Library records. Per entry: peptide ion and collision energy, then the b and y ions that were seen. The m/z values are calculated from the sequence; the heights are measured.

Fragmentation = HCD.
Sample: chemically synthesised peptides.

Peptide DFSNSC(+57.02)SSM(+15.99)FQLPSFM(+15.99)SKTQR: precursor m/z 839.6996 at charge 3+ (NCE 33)
(1097.541 100) [y9]
(549.274 40) [y9^2]
(263.103 33) [b2]
(1210.625 17) [y10]
(619.352 17) [y5]
(404.225 13) [y3]
(1000.488 12) [y8]
(605.816 11) [y10^2]
(175.119 11) [y1]
(766.388 9) [y6]
(350.135 9) [b3]
(500.748 8) [y8^2]
(913.456 8) [y7]
(1338.683 7) [y11]
(532.320 7) [y4]
(551.210 6) [b5]
(303.178 6) [y2]
(383.697 5) [y6^2]
(743.380 5) [y12^2]
(1057.437 5) [b18^2]
(860.413 4) [y14^2]
(457.232 4) [y7^2]
(1485.752 3) [y12]
(983.945 3) [y16^2]

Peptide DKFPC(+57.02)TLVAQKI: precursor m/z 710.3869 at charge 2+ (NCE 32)
(1029.576 100) [y9]
(391.198 73) [b3]
(244.129 55) [b2]
(260.197 32) [y2]
(515.292 25) [y9^2]
(459.293 21) [y4]
(1176.645 18) [y10]
(588.826 15) [y10^2]
(558.361 11) [y5]
(961.481 10) [b8]
(1160.577 9) [b10]
(1032.518 8) [b9]
(932.523 7) [y8]
(862.413 7) [b7]
(388.255 6) [y3]
(772.493 5) [y7]
(671.445 4) [y6]
(749.329 4) [b6]
(652.873 3) [y11^2]
(132.102 2) [y1]
(648.281 2) [b5]
(375.168 2) [b6^2]
(481.244 2) [b8^2]
(644.840 2) [b11^2]
(431.710 2) [b7^2]
(516.763 1) [b9^2]
(488.250 1) [b4]

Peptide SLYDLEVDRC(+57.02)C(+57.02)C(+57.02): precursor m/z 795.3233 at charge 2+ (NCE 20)
(998.349 100) [y7]
(770.238 93) [y5]
(869.306 92) [y6]
(695.265 74) [y10^2]
(1226.460 47) [y9]
(479.214 45) [b4]
(179.048 45) [y1]
(201.123 40) [b2]
(721.340 36) [b6]
(1111.433 35) [y8]
(655.211 32) [y4]
(339.079 32) [y2]
(592.298 29) [b5]
(1091.537 28) [b9]
(499.110 27) [y3]
(1411.598 27) [b11]
(1389.523 27) [y10]
(1251.567 26) [b10]
(820.409 20) [b7]
(364.187 18) [b3]
(935.436 9) [b8]
(706.303 8) [b11^2]
(556.220 5) [y8^2]
(751.807 4) [y11^2]
(626.287 3) [b10^2]
(613.734 2) [y9^2]

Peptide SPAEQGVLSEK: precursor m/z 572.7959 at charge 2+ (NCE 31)
(529.280 100) [y10^2]
(960.500 54) [y9]
(185.092 47) [b2]
(632.361 36) [y6]
(889.463 35) [y8]
(760.420 35) [y7]
(147.113 28) [y1]
(256.129 26) [b3]
(476.271 19) [y4]
(363.187 18) [y3]
(385.172 17) [b4]
(276.155 9) [y2]
(669.320 7) [b7]
(513.230 5) [b5]

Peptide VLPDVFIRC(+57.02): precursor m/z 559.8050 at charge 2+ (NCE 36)
(809.397 100) [y6]
(906.450 95) [y7]
(694.370 85) [y5]
(595.302 66) [y4]
(448.234 20) [y3]
(453.729 18) [y7^2]
(213.160 11) [b2]
(335.150 11) [y2]
(179.048 4) [y1]

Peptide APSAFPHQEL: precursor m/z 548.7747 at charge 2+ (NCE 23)
(513.256 100) [y9^2]
(928.452 58) [y8]
(623.315 46) [y5]
(483.227 27) [b9^2]
(770.383 24) [y6]
(169.097 24) [b2]
(474.235 19) [b5]
(841.420 17) [y7]
(836.405 15) [b8]
(132.102 15) [y1]
(418.706 13) [b8^2]
(256.129 11) [b3]
(327.166 10) [b4]
(526.262 9) [y4]
(261.145 9) [y2]
(708.346 7) [b7]
(965.448 6) [b9]
(389.203 5) [y3]
(385.695 4) [y6^2]
(464.730 4) [y8^2]
(1025.505 4) [y9]

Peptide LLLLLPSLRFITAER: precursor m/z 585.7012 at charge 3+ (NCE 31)
(764.964 100) [y13^2]
(708.422 51) [y12^2]
(595.338 47) [y10^2]
(651.880 36) [y11^2]
(227.175 30) [b2]
(340.259 16) [b3]
(821.506 13) [y14^2]
(175.119 13) [y1]

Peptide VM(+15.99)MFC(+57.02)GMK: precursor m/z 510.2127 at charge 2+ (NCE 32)
(773.314 100) [y6]
(147.113 53) [y1]
(642.274 32) [y5]
(920.350 30) [y7]
(495.205 28) [y4]
(335.175 25) [y3]
(247.111 22) [b2]
(460.678 8) [y7^2]

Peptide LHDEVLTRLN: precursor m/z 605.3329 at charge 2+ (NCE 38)
(959.516 100) [y8]
(251.150 93) [b2]
(548.791 47) [y9^2]
(844.489 40) [y7]
(616.378 24) [y5]
(715.446 22) [y6]
(366.177 20) [b3]
(133.061 13) [y1]
(503.294 11) [y4]
(495.220 9) [b4]
(482.764 7) [b8^2]
(594.288 7) [b5]
(402.246 4) [y3]
(246.145 3) [y2]
(1096.575 2) [y9]
(707.372 1) [b6]

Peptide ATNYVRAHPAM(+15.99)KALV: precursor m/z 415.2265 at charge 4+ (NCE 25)
(529.621 100) [y14^3]
(495.938 72) [y13^3]
(373.217 41) [y7^2]
(173.092 11) [b2]
(686.382 7) [y12^2]
(457.924 7) [y12^3]
(604.850 6) [y11^2]
(118.086 6) [y1]
(745.428 6) [y7]
(231.170 5) [y2]
(678.846 4) [b12^2]
(514.273 4) [b14^3]
(577.338 2) [y5]
(452.900 2) [b12^3]
(743.403 2) [y13^2]
(648.375 2) [y6]
(555.316 1) [y10^2]
(505.762 1) [b9^2]
(705.368 1) [b6]
(388.706 1) [b7^2]

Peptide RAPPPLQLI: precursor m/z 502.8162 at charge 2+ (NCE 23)
(760.446 100) [b7]
(380.727 67) [b7^2]
(245.186 59) [y2]
(437.269 44) [b8^2]
(132.102 34) [y1]
(632.388 31) [b6]
(260.156 27) [b5^2]
(316.698 19) [b6^2]
(228.146 7) [b2]
(373.245 6) [y3]
(211.629 6) [b4^2]
(777.487 5) [y7]
(680.434 2) [y6]
(422.251 1) [b4]

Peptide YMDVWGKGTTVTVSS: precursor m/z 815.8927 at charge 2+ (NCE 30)
(410.138 100) [b3]
(193.082 57) [y2]
(295.111 36) [b2]
(509.206 28) [b4]
(695.286 19) [b5]
(1122.579 17) [y11]
(1139.519 16) [b10]
(670.321 16) [b12^2]
(936.500 16) [y10]
(1238.587 16) [b11]
(1339.635 14) [b12]
(1038.471 9) [b9]
(292.150 7) [y3]
(1336.674 6) [y13]
(752.307 6) [b6]
(393.198 5) [y4]
(106.050 5) [y1]
(570.263 5) [b10^2]
(879.478 4) [y9]